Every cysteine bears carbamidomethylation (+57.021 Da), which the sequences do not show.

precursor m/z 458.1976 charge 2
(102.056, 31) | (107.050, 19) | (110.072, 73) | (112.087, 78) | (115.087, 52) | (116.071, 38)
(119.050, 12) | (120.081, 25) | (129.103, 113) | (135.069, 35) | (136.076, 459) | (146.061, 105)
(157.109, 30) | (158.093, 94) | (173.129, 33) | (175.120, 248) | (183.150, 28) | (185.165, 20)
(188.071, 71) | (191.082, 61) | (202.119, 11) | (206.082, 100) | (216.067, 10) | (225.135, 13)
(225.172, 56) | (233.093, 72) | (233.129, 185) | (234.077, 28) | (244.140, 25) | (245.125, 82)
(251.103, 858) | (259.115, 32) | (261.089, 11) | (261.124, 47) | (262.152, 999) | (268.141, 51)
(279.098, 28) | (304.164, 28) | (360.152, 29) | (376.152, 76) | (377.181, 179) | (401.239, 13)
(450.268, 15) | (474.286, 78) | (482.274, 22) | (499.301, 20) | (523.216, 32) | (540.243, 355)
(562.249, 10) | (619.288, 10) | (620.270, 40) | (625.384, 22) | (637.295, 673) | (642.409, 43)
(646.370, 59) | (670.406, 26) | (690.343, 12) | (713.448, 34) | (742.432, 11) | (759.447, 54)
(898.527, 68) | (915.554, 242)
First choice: DYPYDSR
Certainty: 99%
Also possible: n/a
Calculated monoisotopic mass: 914.3770 Da | Error: +4.0 ppm | Share of listed intensity explained: 71% | Cleavages seen: 5 of 6 | Neutral mass: 914.381 Da | Order taken from the database: D1-Y2
Explained peaks:
mz,ion
175.120,y1
262.152,y2
377.181,y3
540.243,y4
637.295,y5
279.098,b2
376.152,b3
157.109,y1-H2O
158.093,y1-NH3
244.140,y2-H2O
245.125,y2-NH3
360.152,y3-NH3
523.216,y4-NH3
619.288,y5-H2O
620.270,y5-NH3
261.089,b2-H2O
251.103,a2
233.129,internal YP-CO
261.124,internal YP
112.087,Imm-R-NH3
136.076,Imm-Y
Likely interfering peptide: RIFGPVAR, charge 2, m/z 458.28; its peaks: b4 474.286, y5 499.301, y6 646.370, b6 670.406

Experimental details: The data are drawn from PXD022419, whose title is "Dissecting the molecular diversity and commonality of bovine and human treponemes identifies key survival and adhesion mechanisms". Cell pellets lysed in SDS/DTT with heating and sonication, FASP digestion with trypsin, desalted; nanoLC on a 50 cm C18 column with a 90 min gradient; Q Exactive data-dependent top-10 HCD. Conditions of this sample: material: cell pellet. Digested with trypsin. Measured on Q Exactive.